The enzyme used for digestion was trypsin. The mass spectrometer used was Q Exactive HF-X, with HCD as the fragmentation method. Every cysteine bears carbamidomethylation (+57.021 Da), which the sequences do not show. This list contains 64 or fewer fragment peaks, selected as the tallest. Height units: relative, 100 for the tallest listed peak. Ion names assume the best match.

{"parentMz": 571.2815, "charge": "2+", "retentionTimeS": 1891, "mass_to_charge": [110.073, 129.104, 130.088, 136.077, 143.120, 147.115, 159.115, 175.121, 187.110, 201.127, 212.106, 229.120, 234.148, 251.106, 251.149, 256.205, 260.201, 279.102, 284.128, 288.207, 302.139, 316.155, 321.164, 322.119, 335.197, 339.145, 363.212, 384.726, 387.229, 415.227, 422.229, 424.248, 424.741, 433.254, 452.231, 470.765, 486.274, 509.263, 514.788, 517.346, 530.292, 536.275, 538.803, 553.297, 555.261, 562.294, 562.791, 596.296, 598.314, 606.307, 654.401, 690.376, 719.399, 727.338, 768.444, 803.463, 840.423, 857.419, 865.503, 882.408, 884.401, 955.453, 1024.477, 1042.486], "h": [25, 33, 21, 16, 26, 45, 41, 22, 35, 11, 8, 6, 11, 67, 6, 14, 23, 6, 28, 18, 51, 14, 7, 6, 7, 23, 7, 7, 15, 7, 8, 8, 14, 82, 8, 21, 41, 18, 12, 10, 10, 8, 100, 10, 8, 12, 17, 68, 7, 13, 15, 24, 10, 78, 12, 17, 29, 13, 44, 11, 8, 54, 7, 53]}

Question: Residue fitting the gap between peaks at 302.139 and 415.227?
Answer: The difference is 113.088, which corresponds to leucine or isoleucine (L/I), residue mass 113.084.

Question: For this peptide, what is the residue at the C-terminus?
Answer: K, that is, lysine.

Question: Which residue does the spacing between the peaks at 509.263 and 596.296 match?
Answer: The residue mass of serine (S) is 87.032, which matches the gap of 87.033.

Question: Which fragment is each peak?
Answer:
147.12 → y1 +K
234.15 → y2 +S
335.20 → y3 +T
422.23 → y4 +S
509.26 → y5 +S
596.30 → y6 +S
727.34 → y7 +M
840.42 → y8 +L
955.45 → y9 +D
1042.49 → y10 +S
187.11 → b2 +VS
302.14 → b3 +D
415.23 → b4 +L
129.10 → y1-18
130.09 → y1-17
1024.48 → y10-18
284.13 → b3-18
159.12 → a2
387.23 → a4
316.16 → SDL internal

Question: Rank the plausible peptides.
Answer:
1) VSDLMSSSTSK, probability 99%

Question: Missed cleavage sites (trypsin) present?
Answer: None present.

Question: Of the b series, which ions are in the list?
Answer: b2, b3 and b4.

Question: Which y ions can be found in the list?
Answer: y1, y2, y3, y4, y5, y6, y7, y8, y9 and y10.